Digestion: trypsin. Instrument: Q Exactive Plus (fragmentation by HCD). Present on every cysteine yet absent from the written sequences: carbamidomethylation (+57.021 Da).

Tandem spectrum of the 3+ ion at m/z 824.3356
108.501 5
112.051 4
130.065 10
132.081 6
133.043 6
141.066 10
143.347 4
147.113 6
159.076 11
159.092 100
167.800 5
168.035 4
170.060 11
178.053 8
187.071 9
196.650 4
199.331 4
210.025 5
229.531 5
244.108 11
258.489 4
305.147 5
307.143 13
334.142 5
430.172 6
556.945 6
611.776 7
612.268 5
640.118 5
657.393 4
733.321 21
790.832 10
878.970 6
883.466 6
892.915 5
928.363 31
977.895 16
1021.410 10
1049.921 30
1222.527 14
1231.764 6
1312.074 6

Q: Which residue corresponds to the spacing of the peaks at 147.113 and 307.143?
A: The match is cysteine (C) with carbamidomethylation: gap 160.030, residue mass 160.031.

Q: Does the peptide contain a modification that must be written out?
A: Nope.

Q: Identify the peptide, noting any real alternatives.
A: GEWGSVCDDGWGEEEDRTVCK, near certain

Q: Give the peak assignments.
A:
133.043: Imm-C(cam)
147.113: y1
159.076: a2
159.092: Imm-W
187.071: b2
244.108: internal WG
307.143: y2
430.172: b4
611.776: y10^2
733.321: y12^2
790.832: y13^2
928.363: y15^2
977.895: y16^2
1021.410: y17^2
1049.921: y18^2
1222.527: y10

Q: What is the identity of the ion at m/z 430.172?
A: You are looking at b4 at m/z 430.172, which corresponds to the first 4 residues (GEWG), charge 1+.

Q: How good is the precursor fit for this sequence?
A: Calculation gives m/z 824.3340, hence an error of +1.9 ppm.

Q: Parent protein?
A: CD5 molecule like (CD5L, F1RN76), residues 490 to 510; it is shared, with other genes numbering 5.

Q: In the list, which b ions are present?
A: b2 and b4.